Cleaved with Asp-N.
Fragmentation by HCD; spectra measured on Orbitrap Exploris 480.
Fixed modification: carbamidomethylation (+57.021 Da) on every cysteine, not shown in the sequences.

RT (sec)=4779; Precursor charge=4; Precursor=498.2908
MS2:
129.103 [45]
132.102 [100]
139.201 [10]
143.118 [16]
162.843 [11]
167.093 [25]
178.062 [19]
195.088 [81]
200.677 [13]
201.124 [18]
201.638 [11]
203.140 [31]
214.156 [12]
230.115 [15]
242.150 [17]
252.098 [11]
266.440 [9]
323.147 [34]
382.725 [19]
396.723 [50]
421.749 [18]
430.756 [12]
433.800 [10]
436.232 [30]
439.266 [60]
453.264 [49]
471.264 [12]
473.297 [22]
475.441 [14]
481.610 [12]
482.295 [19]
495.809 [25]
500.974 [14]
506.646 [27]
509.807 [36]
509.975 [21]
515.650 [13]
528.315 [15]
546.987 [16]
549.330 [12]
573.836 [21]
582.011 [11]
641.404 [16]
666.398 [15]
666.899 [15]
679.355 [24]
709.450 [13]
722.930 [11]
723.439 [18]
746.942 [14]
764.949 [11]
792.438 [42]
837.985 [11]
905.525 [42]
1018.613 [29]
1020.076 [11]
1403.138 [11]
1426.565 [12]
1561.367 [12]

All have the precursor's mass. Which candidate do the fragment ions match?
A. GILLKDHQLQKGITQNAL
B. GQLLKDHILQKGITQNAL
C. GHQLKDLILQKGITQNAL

(C)

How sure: 99%
Peaks accounted for: y1 132.102 | a2 167.093 | b2 195.088 | y2 203.140 | internal QL-CO 214.156 | internal TQ 230.115 | internal QL 242.150 | b3 323.147 | b7++ 396.723 | b4 436.232 | b8++ 453.264 | b13+++ 482.295 | b9++ 509.807 | b10++ 573.836 | b12++ 666.398 | b12++ isotope 666.899 | b6 679.355 | b13++ 722.930 | b14-NH3++ 764.949 | b7 792.438 | b8 905.525 | b9 1018.613